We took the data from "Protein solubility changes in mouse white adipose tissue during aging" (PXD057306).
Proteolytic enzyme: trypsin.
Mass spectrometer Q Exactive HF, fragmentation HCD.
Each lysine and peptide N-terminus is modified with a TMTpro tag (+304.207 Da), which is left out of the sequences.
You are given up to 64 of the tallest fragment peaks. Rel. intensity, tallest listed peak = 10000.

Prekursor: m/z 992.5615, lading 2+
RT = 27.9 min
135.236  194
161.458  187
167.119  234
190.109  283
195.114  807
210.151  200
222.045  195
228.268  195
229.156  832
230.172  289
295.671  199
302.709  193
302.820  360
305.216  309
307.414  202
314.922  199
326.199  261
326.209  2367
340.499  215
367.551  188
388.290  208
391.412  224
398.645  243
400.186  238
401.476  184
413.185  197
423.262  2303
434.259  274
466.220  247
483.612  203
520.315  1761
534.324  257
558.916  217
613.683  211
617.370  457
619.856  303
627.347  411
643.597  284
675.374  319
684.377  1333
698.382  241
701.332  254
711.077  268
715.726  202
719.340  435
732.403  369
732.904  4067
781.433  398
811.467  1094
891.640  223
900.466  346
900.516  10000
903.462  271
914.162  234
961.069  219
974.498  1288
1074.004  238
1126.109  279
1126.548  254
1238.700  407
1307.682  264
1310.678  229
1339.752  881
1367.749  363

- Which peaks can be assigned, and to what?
  229.156 is y_2 | 305.216 is intact tag | 326.209 is y_3 | 423.262 is y_4 | 434.259 is b_1 | 520.315 is y_5 | 617.370 is y_6 | 619.856 is b_6 2+ | 675.374 is b_7-H2O 2+ | 684.377 is b_7 2+ | 732.904 is b_8 2+ | 781.433 is b_9 2+ | 1238.700 is b_6 | 1339.752 is a_7 | 1367.749 is b_7

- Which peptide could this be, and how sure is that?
  ESNKGNEPPPPPL (secure)

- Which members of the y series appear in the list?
  y2, y3, y4, y5 and y6.

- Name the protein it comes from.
  E3 ubiquitin-protein ligase KCMF1 (Kcmf1, Q80UY2), residues 369 to 381.